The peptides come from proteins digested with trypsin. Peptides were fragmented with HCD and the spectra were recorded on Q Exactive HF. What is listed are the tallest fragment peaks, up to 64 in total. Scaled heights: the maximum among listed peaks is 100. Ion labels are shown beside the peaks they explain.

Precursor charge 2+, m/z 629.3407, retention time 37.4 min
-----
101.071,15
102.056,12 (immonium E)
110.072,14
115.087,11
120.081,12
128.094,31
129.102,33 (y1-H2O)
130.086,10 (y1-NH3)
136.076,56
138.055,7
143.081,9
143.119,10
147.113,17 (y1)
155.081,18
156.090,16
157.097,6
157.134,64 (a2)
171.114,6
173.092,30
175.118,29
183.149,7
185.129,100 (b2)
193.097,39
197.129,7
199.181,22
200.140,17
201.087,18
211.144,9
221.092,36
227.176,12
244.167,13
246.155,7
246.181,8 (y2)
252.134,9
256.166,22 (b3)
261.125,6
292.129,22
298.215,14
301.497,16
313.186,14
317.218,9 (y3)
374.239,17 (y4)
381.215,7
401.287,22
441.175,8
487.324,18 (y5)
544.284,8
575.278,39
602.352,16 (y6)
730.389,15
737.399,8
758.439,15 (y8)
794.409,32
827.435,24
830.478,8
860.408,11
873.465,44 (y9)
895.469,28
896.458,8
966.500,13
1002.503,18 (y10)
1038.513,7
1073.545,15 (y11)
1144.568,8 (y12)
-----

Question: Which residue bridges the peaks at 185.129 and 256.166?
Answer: Spacing 71.037 -> alanine (A), residue mass 71.037.

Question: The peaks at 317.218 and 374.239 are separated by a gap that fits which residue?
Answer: The gap is 57.021, which matches glycine (G), residue mass 57.021.

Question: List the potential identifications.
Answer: LAAEN[+0.9840]GVDLGAVK, probability 0.99

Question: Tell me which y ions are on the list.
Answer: y1, y2, y3, y4, y5, y6, y8, y9, y10, y11 and y12.

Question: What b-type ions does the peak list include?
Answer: b2 and b3.